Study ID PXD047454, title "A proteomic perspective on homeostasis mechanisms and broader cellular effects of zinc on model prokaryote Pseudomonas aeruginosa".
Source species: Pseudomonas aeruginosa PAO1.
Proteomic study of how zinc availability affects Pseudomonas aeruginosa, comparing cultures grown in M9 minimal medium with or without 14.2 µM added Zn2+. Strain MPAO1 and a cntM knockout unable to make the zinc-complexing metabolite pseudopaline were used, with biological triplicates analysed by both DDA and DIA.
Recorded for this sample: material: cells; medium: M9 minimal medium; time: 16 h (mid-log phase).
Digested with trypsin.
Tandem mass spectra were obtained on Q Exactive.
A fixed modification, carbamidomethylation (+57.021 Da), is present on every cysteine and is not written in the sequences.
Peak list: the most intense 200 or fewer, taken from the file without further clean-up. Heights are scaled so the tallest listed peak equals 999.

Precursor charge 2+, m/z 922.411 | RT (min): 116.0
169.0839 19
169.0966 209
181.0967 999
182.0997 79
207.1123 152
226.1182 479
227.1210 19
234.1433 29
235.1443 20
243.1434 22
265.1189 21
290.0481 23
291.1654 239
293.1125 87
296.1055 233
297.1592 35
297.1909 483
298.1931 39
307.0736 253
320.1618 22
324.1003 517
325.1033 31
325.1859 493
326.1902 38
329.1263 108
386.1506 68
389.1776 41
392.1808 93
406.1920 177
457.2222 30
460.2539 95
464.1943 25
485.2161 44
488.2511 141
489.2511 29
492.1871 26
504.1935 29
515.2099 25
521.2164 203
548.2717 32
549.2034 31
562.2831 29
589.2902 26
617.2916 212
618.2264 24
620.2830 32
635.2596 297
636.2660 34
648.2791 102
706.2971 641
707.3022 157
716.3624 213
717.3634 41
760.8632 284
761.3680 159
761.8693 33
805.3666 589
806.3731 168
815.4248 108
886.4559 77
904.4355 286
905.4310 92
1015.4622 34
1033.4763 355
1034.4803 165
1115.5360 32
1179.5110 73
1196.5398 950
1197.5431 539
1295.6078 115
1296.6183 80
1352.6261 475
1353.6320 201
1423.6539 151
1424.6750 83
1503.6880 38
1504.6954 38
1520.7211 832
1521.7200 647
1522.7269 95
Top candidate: YCPAGVYEVVANDDGSK
Conf.: very high
PTMs: only the fixed ones | Calculated monoisotopic mass: 1842.8094 Da | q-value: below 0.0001 | From protein: Electron transfer flavoprotein-ubiquinone oxidoreductase (PA2953, Q9HZP5) | Location: 495-511 | Taxon: Pseudomonas aeruginosa | Measured neutral mass: 1842.807 Da | Residues the ladder does not order: Y1-C2, S16-K17
Ions assigned: 169.10: internal-PA, 226.12: internal-PAG, 227.12: internal-PAG 13C, 234.14: y2, 265.12: internal-YE-CO, 291.17: y3, 293.11: internal-YE, 296.11: a2, 320.16: internal-GVY, 324.10: b2, 325.10: b2 13C, 325.19: internal-PAGV, 326.19: internal-PAGV 13C, 329.13: internal-CPA, 386.15: internal-CPAG, 392.18: internal-VYE, 406.19: y4, 464.19: a4, 488.25: internal-PAGVY, 489.25: internal-PAGVY 13C, 492.19: b4, 504.19: y5-NH3, 521.22: y5, 617.29: internal-PAGVYE, 620.28: a6, 635.26: y6, 636.27: y6 13C, 648.28: b6, 706.30: y7, 707.30: y7 13C, 760.86: y15++, 761.37: y15++ 13C, 761.87: y15++ 13C2, 805.37: y8, 806.37: y8 13C, 904.44: y9, 905.43: y9 13C, 1015.46: y10-H2O, 1033.48: y10, 1034.48: y10 13C, 1179.51: y11-NH3, 1196.54: y11, 1197.54: y11 13C, 1295.61: y12, 1296.62: y12 13C, 1352.63: y13, 1353.63: y13 13C, 1423.65: y14, 1503.69: y15-NH3, 1504.70: y15-NH3 13C, 1520.72: y15, 1521.72: y15 13C, 1522.73: y15 13C2